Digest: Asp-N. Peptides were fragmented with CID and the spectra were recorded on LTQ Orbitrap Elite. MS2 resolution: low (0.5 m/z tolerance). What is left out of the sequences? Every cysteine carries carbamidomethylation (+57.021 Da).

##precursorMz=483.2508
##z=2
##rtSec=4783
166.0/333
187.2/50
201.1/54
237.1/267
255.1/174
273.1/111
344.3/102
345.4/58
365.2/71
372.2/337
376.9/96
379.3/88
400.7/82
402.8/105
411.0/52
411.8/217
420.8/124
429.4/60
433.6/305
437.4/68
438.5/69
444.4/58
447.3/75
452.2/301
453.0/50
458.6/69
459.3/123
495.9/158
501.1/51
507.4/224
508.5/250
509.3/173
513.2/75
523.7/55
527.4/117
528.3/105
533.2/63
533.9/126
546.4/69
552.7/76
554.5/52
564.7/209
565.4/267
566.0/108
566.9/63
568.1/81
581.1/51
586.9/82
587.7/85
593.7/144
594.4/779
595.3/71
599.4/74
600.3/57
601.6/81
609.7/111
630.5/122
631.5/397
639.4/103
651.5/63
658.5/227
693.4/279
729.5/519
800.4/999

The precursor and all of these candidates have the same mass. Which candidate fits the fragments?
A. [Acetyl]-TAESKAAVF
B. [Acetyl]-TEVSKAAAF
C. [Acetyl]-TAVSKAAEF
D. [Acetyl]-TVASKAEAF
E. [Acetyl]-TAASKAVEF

The answer is [Acetyl]-TEVSKAAAF, option B. Matches (b and y ions) = 6 for A, 16 for B, 7 for C, 10 for D and 6 for E.

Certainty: confident
Fragment assignments: y1 at 166.0, y2 at 237.1, y4 at 379.3, y5 at 507.4, y6 at 594.4, y7 at 693.4, y8^2 at 411.8, b2 at 273.1, b3 at 372.2, b4 at 459.3, b6 at 658.5, b7 at 729.5, b8 at 800.4, b2-18 at 255.1, a3 at 344.3, y6 M+1 at 595.3